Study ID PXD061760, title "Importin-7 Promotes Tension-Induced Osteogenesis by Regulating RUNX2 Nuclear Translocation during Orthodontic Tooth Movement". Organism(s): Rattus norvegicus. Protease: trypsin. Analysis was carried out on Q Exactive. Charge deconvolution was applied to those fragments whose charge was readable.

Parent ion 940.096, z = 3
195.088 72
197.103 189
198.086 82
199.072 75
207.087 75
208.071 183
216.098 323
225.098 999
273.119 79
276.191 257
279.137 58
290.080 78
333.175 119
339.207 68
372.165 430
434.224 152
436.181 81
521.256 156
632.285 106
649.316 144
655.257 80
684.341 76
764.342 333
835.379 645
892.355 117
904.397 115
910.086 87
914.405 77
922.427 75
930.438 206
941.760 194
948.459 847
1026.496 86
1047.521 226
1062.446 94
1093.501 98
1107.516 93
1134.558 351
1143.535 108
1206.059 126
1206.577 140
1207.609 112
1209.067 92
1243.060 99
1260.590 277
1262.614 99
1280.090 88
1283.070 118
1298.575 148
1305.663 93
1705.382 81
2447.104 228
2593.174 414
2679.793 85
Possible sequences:
- NTGYLC(+57.02)EASTLSSGDQSVLADQSTGEK (confidence 99%)
Chemical formula: C114H184N32O49S | Cleavages seen: 13 of 26 | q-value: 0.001 | Source protein: Dystonin (Dst, A0A8I5ZQD4) | Location: 2393-2419 | Neutral mass: 2817.266 Da
What each peak is:
b2-H2O: 198.086
b2-NH3: 199.072
b2: 216.098
b3: 273.119
int(C(+57.02)E): 290.080
y3: 333.175
y4: 434.224
b4: 436.181
y5: 521.256
y6-NH3: 632.285
y6: 649.316
y7: 764.342
y8: 835.379
b8-NH3: 892.355
y9-H2O: 930.438
y9: 948.459
y10: 1047.521
y11: 1134.558
y12: 1262.614